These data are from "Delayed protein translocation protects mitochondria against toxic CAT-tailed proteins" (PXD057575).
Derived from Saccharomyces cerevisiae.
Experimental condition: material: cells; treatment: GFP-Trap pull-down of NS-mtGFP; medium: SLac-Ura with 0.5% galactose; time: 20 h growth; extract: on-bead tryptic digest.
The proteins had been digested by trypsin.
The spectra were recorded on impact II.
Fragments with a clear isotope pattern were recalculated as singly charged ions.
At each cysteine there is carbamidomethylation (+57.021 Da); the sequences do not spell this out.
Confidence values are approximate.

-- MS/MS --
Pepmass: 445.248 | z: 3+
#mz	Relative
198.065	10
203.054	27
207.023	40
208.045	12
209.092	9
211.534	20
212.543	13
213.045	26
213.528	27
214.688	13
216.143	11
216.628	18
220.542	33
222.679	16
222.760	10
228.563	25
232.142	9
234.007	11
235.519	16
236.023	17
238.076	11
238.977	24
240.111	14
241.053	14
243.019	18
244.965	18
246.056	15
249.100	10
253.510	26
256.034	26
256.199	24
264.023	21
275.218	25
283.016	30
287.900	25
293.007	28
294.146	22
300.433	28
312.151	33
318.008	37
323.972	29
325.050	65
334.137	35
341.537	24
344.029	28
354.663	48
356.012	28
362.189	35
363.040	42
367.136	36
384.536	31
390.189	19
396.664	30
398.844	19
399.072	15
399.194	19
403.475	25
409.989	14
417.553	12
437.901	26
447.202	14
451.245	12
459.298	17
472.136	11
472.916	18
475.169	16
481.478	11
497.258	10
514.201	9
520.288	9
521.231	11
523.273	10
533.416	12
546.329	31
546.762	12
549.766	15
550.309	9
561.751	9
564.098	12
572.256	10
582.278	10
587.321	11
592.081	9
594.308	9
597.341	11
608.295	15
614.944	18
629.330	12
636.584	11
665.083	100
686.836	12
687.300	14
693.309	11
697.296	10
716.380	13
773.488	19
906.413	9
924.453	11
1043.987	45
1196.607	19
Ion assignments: {"y4": 459.298, "y5 +S": 546.329, "b12++": 594.308, "y9-NH3++": 451.245, "b3-NH3": 312.151, "b4-NH3": 399.194}
Top hit: QSISSVSVSPSKK
Est. probability: 0.90
Other contenders: none in contention
Formula: C56H100N16O21 | From protein: Serine/threonine-protein kinase GIN4 (GIN4, Q12263) | Position in protein: 381-393 | Species: Saccharomyces cerevisiae